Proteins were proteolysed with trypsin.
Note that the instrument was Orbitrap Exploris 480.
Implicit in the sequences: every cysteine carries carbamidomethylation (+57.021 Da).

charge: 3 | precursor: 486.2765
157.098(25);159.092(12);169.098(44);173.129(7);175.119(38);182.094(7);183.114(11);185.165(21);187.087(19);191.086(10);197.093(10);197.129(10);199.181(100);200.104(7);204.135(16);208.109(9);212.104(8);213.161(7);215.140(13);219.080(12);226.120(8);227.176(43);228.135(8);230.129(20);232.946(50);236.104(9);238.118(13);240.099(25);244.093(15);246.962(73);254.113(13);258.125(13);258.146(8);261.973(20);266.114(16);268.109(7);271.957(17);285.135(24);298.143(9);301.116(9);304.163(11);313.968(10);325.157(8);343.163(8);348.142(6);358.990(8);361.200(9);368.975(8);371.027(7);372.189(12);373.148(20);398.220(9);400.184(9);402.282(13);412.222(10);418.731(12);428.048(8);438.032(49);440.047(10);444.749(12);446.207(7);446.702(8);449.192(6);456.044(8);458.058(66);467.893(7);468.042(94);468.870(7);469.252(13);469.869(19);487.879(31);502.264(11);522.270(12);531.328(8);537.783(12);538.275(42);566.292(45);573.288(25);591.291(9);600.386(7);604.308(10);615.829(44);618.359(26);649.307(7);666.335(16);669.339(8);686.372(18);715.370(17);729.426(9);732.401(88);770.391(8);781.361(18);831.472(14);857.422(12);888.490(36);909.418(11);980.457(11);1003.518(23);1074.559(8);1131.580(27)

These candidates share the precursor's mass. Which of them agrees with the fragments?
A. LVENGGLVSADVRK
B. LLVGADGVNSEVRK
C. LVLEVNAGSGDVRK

Candidate B. Match counts for b and y ions: 2 for A, 15 for B and 4 for C.

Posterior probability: 99%
Peaks accounted for: a2 = 199.181, b2 = 227.176, internal VGA = 228.135, internal GAD = 244.093, internal GADG = 301.116, internal VGAD = 343.163, y3 = 402.282, y8 2+ = 444.749, y9 2+ = 502.264, y4 = 531.328, y10 2+ = 537.783, y11 2+ = 566.292, y12 2+ = 615.829, y5 = 618.359, y6-NH3 = 715.370, y6 = 732.401, y7 = 831.472, y8 = 888.490, y9 = 1003.518, y10 = 1074.559, y11 = 1131.580